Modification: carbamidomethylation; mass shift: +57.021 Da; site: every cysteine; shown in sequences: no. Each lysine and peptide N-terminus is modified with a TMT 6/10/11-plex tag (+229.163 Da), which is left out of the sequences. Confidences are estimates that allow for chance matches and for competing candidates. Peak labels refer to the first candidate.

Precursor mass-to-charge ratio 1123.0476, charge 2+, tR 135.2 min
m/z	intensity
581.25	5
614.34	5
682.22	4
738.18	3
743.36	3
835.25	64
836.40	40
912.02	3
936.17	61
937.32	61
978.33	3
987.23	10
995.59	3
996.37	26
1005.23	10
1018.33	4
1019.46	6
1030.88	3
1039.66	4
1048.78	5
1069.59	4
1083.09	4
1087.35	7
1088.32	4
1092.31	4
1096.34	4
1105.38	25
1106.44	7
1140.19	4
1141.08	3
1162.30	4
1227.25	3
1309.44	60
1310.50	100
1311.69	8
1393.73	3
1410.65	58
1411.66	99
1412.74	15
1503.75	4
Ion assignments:
y9+: 738.18
y10+: 835.25
y11+: 936.17
y12+: 1083.09
y13+: 1140.19
y14+: 1227.25
b4+: 614.34
b5+: 743.36
b8+: 1018.33
b9+: 1105.38
b10+: 1162.30
b11+: 1309.44
b12+: 1410.65
b9-H2O+: 1087.35
y10+ iso1: 836.40
b9-H2O+ iso1: 1088.32
b9+ iso1: 1106.44
y13+ iso1: 1141.08
Candidate: ATLVESSTSGFTPGGGGSSVSM, probability 90%
Monoisotopic mass: 2244.0783 Da
Precursor error: +1.1 ppm
Explained intensity: 48%
Backbone bonds with an ion: 8 of 21
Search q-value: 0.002
Protein match: Nuclear autoantigenic sperm protein (NASP, P49321)
Protein positions: 672-693
Protein's organism: Homo sapiens
Peptide ends: one end was not made by the enzyme

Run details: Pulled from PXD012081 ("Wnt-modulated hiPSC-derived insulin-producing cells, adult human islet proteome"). Organism: Homo sapiens. Recorded for this sample: run type: fraction series; material: hiPSC-derived pancreatic endocrine cells and adult pancreatic islets (mixed in TMT pool); extract: basic pH reversed-phase peptide fraction. The protease used was trypsin. MS instrument: Orbitrap Fusion | fragmentation: CID. Fragment masses are of low resolution, good to about 0.5 m/z.